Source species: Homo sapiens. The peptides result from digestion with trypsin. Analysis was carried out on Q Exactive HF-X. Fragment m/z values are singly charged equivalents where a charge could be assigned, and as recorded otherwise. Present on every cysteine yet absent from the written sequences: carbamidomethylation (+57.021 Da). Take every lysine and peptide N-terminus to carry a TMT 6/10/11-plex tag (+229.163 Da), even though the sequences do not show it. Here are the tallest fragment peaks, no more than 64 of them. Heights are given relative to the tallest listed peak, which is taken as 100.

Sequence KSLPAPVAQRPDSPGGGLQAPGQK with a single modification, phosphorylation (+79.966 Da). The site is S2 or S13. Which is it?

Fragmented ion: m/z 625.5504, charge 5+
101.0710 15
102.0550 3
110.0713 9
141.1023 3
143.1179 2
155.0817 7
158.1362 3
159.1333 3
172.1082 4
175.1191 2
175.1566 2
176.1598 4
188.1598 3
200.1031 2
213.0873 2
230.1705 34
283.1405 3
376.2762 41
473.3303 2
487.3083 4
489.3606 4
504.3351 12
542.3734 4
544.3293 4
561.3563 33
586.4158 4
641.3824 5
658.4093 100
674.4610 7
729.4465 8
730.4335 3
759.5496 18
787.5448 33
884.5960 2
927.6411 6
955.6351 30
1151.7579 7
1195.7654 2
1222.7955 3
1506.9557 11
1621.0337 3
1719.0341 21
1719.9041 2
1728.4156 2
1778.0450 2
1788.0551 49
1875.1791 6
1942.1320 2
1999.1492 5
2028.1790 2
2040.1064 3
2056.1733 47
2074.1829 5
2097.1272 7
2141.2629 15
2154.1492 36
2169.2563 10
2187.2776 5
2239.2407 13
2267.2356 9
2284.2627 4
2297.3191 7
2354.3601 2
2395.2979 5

Position of the modification: S13. Written out: KSLPAPVAQRPDS(+79.97)PGGGLQAPGQK. On the basis of b3+ at 787.5448, b5+ at 955.6351 and b12+ at 1719.0341, the site that fits is S13, not S2.

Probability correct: 0.99
Assignments:
376.2762 y1+
504.3351 y2+
561.3563 y3+
658.4093 y4+
729.4465 y5+
674.4610 b2+
787.5448 b3+
884.5960 b4+
955.6351 b5+
1151.7579 b7+
1222.7955 b8+
1506.9557 b10+
1719.0341 b12+
2040.1064 b15+
2097.1272 b16+
2154.1492 b17+
2267.2356 b18+
2395.2979 b19+
487.3083 y2-NH3+
544.3293 y3-NH3+
641.3824 y4-NH3+
1788.0551 b13-H3PO4+
1942.1320 b15-H3PO4+
1999.1492 b16-H3PO4+
2056.1733 b17-H3PO4+
2169.2563 b18-H3PO4+
2297.3191 b19-H3PO4+
759.5496 a3+
927.6411 a5+
2239.2407 a18+
155.0817 internal-PG
172.1082 internal-AQ-CO
200.1031 internal-AQ
213.0873 internal-PD
283.1405 internal-PGQ
101.0710 immonium Q
230.1705 intact tag